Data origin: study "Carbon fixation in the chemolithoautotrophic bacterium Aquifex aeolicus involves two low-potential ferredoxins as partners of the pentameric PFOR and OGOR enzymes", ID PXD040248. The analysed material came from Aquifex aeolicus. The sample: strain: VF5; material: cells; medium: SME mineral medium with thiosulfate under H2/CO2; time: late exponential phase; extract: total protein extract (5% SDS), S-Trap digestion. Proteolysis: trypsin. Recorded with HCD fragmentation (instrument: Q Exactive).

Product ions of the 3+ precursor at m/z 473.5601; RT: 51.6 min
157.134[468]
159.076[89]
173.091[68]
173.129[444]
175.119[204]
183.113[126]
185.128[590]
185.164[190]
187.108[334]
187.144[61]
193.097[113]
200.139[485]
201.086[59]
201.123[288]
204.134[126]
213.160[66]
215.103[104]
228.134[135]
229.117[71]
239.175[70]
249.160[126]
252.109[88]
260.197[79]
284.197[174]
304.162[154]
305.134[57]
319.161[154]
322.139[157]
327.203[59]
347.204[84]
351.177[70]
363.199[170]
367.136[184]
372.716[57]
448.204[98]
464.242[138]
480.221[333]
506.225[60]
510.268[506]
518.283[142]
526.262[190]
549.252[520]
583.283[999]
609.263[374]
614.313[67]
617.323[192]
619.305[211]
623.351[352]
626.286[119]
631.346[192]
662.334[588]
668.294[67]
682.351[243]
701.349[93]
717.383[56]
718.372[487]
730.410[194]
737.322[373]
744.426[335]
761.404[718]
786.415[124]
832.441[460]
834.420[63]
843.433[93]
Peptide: HNDLEQVGYTSR [very high]
PTMs: none
Calculated monoisotopic mass: 1417.6586 Da
Precursor error: -0.1 ppm
Share of listed intensity explained: 24%
Backbone bonds with an ion: 9 of 11
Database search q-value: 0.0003
Source protein: Alanine--tRNA ligase (alaS, O67323)
Location: 75-86
Observed mass: 1417.658 Da
Fragment assignments: y1 +R (175.119) | y3 +TS (363.199) | y4 +Y (526.262) | y5 +G (583.283) | y6 +V (682.351) | b2 +HN (252.109) | b3 +D (367.136) | b4 +L (480.221) | b5 +E (609.263) | b5²⁺ (305.134) | b6 +Q (737.322) | int. GYT (322.139)
Likely interfering peptide: IAVITEDGK [z=2] - b2 (185.128) | y2 (204.134) | b3 (284.197) | y3 (319.161) | y4 (448.204) | y5 (549.252) | y6 (662.334) | y7 (761.404) | y8 (832.441)